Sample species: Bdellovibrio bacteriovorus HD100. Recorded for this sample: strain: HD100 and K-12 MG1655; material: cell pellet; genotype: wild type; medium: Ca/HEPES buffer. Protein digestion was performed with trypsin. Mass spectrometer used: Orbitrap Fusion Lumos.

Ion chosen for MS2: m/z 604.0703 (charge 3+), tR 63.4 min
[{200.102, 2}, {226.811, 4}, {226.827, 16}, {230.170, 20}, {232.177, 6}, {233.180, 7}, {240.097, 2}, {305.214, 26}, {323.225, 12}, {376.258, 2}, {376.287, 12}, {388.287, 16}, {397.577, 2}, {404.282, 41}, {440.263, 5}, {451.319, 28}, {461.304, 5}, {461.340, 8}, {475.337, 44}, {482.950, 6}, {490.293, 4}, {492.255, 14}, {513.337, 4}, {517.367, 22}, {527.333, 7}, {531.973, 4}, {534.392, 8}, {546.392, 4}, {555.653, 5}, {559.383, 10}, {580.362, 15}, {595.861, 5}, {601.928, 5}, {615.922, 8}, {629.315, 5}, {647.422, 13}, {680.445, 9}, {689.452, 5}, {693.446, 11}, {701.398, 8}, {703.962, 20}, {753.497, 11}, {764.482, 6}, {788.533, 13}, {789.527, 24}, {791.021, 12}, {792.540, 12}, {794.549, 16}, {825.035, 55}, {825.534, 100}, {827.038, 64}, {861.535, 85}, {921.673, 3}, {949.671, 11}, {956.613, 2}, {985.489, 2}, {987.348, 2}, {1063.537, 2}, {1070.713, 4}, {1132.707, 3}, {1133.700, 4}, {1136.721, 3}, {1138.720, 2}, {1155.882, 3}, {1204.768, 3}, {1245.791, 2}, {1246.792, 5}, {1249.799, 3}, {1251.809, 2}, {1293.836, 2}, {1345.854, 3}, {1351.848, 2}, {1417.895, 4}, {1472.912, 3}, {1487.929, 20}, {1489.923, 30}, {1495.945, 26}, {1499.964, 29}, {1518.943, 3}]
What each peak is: 451.319 = y1, 580.362 = y2, 693.446 = y3, 764.482 = y4, 861.535 = y5, 1293.836 = y6, 647.422 = y6 2+, 703.962 = y7 2+, 404.282 = b1, 517.367 = b2, 949.671 = b3, 475.337 = b3 2+, 559.383 = b5 2+, 615.922 = b6 2+, 680.445 = b7 2+, 376.287 = a1, 921.673 = a3, 305.214 = cleaved tag
First choice: [TMTpro]-VLK[TMTpro]PALEK[TMTpro] 99%
Mods: a TMTpro tag on the N-terminus, a TMTpro tag on K3 and a TMTpro tag on K8 | Formula: C66[13C]21H151N13[15N]6O20 | Precursor mass error: -1.0 ppm | Cleavages seen: 7 of 7 | Protein: Polyphosphate kinase (ppk, Q6MP55) | Residues: 127-134 | Measured neutral mass: 1809.189 Da | Residues the ladder does not order: none